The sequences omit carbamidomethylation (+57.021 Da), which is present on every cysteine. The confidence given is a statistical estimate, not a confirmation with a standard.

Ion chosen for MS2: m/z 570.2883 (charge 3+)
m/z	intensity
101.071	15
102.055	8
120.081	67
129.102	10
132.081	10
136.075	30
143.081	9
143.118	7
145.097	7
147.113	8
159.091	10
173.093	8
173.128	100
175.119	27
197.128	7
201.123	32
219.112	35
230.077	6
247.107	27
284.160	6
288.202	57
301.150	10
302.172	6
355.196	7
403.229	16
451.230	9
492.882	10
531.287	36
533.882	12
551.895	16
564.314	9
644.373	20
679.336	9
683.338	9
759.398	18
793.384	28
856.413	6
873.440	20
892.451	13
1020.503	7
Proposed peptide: SITAQSTFNDLQDLR (0.99)
PTMs: none | Formula: C72H117N21O27 | Error: +0.2 ppm | Explained intensity: 63% | Neutral mass: 1707.843 Da
Fragment annotation: immonium Q = 101.071; immonium F = 120.081; internal TA-CO = 145.097; internal TA = 173.093; a2 = 173.128; y1 = 175.119; b2 = 201.123; internal ND = 230.077; b3-H2O = 284.160; y2 = 288.202; internal TAQ = 301.150; b3 = 302.172; b4-H2O = 355.196; y3 = 403.229; y4 = 531.287; y5 = 644.373; y6 = 759.398; y7-NH3 = 856.413; y7 = 873.440; y8 = 1020.503

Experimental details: Biological source: Homo sapiens. Conditions of this sample: material: colorectal tissue, microdissected cells (FFPE); clinical group: normal mucosa. For these spectra the fragmentation method was HCD.